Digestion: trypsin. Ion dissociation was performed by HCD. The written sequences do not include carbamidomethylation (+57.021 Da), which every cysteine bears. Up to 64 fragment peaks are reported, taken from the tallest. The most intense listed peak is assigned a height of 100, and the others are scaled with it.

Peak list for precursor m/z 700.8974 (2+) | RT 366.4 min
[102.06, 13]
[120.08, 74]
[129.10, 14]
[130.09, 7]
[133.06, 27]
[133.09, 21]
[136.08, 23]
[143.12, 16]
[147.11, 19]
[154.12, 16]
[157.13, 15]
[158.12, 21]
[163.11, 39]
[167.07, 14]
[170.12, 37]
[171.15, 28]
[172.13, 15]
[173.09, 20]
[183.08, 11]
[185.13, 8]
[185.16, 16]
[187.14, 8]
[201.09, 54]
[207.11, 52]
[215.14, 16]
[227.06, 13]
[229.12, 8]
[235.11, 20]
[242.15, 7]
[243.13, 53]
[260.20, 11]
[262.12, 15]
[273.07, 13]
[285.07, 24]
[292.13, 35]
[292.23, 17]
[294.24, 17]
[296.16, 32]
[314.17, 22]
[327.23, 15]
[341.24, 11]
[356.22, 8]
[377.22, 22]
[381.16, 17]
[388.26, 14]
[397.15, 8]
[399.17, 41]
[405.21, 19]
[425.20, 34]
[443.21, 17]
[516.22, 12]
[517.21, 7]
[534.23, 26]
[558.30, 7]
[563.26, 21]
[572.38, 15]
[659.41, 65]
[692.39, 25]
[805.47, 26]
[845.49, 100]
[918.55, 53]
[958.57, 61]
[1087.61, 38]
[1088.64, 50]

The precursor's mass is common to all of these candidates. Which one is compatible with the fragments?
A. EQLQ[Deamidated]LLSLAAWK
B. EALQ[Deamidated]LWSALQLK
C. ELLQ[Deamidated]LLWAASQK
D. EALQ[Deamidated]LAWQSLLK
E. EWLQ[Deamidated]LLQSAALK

Which one? B, EALQ[Deamidated]LWSALQLK.

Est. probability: 99%
Fragment annotation: 147.11 = y1 | 260.20 = y2 | 388.26 = y3 | 572.38 = y5 | 659.41 = y6 | 845.49 = y7 | 958.57 = y8 | 1087.61 = y9 | 201.09 = b2 | 314.17 = b3 | 443.21 = b4 | 129.10 = y1-18 | 130.09 = y1-17 | 183.08 = b2-18 | 296.16 = b3-18 | 425.20 = b4-18 | 102.06 = a1 | 173.09 = a2 | 692.39 = precursor-17^2+ | 356.22 = internal LQ[Deamidated]L